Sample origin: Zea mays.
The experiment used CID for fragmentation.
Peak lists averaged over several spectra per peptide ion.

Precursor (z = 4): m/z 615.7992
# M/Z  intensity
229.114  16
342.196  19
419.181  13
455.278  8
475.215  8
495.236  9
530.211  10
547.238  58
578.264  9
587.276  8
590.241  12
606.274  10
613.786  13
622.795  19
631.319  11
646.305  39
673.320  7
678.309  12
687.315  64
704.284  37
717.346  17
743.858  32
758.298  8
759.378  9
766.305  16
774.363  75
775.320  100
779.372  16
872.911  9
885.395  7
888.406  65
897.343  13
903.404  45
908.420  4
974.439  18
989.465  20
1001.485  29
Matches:
#1 KHHEVQTEPSAELAEGAVQEDR 99%
Chemical formula: C102H162N32O39
Theoretical neutral mass: 2459.1677 Da
Matched intensity: 59%
Cleavages seen: 13 of 21
Annotated peaks: {"229.11": "internal EV", "419.18": "y3", "495.24": "b8(2+)", "530.21": "y4-NH3", "547.24": "y4", "587.28": "b10(2+)", "613.79": "b11-H2O(2+)", "622.80": "b11(2+)", "631.32": "b5", "646.31": "y5", "678.31": "b12-H2O(2+)", "687.32": "b12(2+)", "717.35": "y6", "743.86": "b13(2+)", "759.38": "b6", "774.36": "y7", "779.37": "b14(2+)", "885.40": "y8-H2O", "903.40": "y8", "974.44": "y9", "989.47": "b8"}